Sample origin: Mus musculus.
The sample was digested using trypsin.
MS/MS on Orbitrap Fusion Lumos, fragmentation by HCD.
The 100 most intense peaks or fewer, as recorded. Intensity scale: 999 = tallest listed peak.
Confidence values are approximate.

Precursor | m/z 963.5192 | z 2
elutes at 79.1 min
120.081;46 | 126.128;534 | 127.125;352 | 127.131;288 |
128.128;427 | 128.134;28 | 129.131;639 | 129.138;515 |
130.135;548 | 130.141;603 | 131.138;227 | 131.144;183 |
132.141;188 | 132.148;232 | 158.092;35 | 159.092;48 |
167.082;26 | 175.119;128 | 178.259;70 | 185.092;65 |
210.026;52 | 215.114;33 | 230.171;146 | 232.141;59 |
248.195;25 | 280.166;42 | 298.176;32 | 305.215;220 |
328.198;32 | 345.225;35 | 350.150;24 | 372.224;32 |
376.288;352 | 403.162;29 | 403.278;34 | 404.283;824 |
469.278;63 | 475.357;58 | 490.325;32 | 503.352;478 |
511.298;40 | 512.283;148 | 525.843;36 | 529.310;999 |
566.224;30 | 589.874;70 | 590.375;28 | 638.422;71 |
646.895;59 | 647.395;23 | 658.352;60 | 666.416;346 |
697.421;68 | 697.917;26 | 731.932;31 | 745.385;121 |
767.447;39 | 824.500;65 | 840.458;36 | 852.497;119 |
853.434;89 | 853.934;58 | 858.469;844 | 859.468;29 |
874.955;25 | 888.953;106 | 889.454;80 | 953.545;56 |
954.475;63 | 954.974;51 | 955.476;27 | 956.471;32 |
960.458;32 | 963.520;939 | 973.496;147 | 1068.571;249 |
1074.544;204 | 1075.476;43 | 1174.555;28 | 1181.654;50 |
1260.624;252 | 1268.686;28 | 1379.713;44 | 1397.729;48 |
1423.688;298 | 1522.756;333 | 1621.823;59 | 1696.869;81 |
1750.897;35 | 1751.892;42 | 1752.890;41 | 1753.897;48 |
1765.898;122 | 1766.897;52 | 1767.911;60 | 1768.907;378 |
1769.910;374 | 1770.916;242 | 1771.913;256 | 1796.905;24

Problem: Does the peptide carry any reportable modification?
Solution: Yes. Modification list: a TMTpro tag on the N-terminus.

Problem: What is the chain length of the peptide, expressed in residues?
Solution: Residues: 14.

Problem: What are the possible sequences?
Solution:
* [TMTpro]-VVYWTDISEPSIGR, very strong, 99%

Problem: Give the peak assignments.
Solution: 529.310 y5; 963.520 p²⁺; 858.469 y8; 404.283 b1; 129.131 reporter; 130.141 reporter; 130.135 reporter; 126.128 reporter; 129.138 reporter; 503.352 b2; 128.128 reporter; 127.125 reporter; 376.288 a1; 666.416 b3; 1522.756 y13; 1423.688 y12; 127.131 reporter; 1260.624 y11; 1068.571 b6; 132.148 reporter; 131.138 reporter; 305.215 cleaved tag; 1074.544 y10; 132.141 reporter; 131.144 reporter; 512.283 y5-NH3; 973.496 y9; 175.119 y1; 745.385 y7; 852.497 b4; 638.422 a3; 185.092 PS internal; 824.500 a4; 658.352 y6; 232.141 y2; 475.357 a2; 953.545 b5; 1181.654 b7; 159.092 W immonium; 1397.729 b9; 1379.713 b9-H2O; 280.166 PSI-H2O internal; 511.298 y5-H2O; 840.458 y8-H2O; 345.225 y3; 158.092 y1-NH3; 215.114 y2-NH3; 298.176 PSI internal; 956.471 y9-NH3; 328.198 y3-NH3; 566.224 YWTD internal; 403.162 WTD internal; 859.468 y8 M+1; 128.134 reporter; 1268.686 b8; 167.082 PS-H2O internal; 350.150 YW internal

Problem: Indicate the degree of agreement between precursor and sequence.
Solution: Error +1.0 ppm vs. calculated m/z 963.5182.